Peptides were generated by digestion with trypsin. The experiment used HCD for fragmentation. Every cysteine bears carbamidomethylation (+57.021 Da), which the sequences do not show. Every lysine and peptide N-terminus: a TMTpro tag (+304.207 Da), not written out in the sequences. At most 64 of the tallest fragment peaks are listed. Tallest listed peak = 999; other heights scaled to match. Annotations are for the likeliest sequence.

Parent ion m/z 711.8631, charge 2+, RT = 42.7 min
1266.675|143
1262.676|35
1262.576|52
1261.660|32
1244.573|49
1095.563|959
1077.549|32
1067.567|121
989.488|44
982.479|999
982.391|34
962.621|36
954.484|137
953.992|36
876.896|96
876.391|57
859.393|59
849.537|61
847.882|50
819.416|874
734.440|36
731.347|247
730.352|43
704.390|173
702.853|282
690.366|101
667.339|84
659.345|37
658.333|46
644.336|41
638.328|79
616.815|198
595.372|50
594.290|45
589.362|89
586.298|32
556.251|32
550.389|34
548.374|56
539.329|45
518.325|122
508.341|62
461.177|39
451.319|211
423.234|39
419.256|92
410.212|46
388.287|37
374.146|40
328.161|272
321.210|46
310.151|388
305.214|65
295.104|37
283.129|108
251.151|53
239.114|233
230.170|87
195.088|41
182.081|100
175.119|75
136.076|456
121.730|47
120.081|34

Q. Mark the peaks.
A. 328.16 y3, 419.26 b1, 518.33 b2, 589.36 b3, 704.39 b4, 819.42 b5, 982.48 b6, 1095.56 b7, 616.82 b8++, 667.34 b9++, 310.15 y3-H2O, 423.23 y4-H2O, 586.30 y5-H2O, 1077.55 b7-H2O, 658.33 b9-H2O++, 954.48 a6, 1067.57 a7, 702.85 precursor-H2O++, 239.11 int HT, 251.15 int IH, 136.08 imm(Y), 305.21 cleaved tag

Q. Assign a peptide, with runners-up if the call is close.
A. NVADDYIHTA
Match confidence: secure
Alternatives: none